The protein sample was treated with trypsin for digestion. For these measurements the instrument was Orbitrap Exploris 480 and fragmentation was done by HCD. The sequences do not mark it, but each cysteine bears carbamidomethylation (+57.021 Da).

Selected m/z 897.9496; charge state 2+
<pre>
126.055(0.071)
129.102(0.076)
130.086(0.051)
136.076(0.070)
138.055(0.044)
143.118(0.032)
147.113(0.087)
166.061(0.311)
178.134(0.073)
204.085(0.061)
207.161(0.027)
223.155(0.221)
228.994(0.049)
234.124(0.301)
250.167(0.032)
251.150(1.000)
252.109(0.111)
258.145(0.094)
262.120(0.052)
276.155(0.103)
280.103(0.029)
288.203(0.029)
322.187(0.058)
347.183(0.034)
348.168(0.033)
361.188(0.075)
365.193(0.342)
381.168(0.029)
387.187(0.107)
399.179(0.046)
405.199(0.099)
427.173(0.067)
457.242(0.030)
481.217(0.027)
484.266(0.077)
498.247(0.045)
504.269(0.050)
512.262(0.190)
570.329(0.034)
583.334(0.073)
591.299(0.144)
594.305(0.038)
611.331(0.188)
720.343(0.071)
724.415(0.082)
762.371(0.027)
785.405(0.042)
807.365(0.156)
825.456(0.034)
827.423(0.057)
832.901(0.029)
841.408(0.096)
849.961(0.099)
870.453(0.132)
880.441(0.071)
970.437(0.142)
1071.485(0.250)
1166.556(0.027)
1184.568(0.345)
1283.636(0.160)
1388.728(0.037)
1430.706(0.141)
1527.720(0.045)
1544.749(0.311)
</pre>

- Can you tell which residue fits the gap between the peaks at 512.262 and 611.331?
  Subtraction gives 99.069, which matches the residue mass of valine (V) (99.068).

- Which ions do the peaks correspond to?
  129.102 = y1-H2O; 130.086 = y1-NH3; 136.076 = Y immonium; 147.113 = y1; 223.155 = a2; 234.124 = internal NF-CO; 251.150 = b2; 252.109 = internal HN; 258.145 = y2-H2O; 262.120 = internal NF; 276.155 = y2; 347.183 = b3-H2O; 348.168 = b3-NH3; 361.188 = internal NFV; 365.193 = b3; 387.187 = y3-H2O; 399.179 = internal HNF; 405.199 = y3; 484.266 = a4; 498.247 = internal HNFV; 504.269 = y4; 512.262 = b4; 583.334 = a5; 591.299 = y5; 594.305 = b5-NH3; 611.331 = b5; 720.343 = y6; 724.415 = b6; 825.456 = b7; 832.901 = y14-NH3^2; 841.408 = y14^2; 970.437 = y8; 1071.485 = y9; 1166.556 = y10-H2O; 1184.568 = y10; 1283.636 = y11; 1430.706 = y12; 1527.720 = y13-NH3; 1544.749 = y13

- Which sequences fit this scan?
  * LHNFVLTYSESVEEK (confidence 99%)

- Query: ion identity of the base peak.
  The ion b2 gives the peak at m/z 251.150; it corresponds to the first 2 residues (LH), charge 1+.